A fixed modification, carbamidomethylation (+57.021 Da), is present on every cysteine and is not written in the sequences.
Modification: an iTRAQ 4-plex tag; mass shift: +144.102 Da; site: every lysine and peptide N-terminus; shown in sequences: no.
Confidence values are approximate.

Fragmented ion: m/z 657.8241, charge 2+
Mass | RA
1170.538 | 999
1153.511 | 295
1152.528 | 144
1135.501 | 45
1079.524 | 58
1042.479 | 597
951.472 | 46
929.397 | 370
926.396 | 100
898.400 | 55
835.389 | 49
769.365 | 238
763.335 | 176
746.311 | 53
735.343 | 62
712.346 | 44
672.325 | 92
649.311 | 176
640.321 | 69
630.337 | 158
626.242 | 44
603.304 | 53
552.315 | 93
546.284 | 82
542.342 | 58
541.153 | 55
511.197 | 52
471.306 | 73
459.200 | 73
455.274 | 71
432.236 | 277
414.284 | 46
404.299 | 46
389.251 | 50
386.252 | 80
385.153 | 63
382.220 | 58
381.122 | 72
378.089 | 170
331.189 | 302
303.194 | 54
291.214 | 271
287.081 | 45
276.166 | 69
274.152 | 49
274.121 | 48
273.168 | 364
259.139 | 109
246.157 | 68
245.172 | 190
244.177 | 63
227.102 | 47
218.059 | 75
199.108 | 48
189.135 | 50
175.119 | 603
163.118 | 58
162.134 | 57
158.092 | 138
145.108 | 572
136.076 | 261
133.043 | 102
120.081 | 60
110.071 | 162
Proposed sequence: QLCGCYLTR (near certain)
Mods: only the fixed ones
Calculated mass: 1313.6342 Da
Explained intensity: 55%
Marked peaks:
175.119 → y1
1042.479 → y8
145.108 → cleaved tag
929.397 → y7
273.168 → b1
136.076 → Imm-Y
769.365 → y6
245.172 → a1
763.335 → b5
649.311 → prec-NH3++
378.089 → int CGC
158.092 → y1-NH3
259.139 → y2-NH3
133.043 → Imm-C(cam)
926.396 → b6
552.315 → y4
546.284 → b3
386.252 → b2
218.059 → int CG
381.122 → int GCY
276.166 → y2
735.343 → a5
541.153 → int CGCY
898.400 → a6
603.304 → b4
746.311 → b5-NH3
389.251 → y3
274.121 → int LC
712.346 → y5

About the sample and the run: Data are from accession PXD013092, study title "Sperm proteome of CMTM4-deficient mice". The sample was sourced from Mus musculus. Pooled sperm proteins reduced with DTT, alkylated with iodoacetamide, trypsin digested overnight, iTRAQ labelled; analysed on a Q Exactive. Recorded for this sample: material: sperm; itraq mix: Cmtm4 knockout and wild type. Proteins were digested with trypsin. Data acquired on Q Exactive.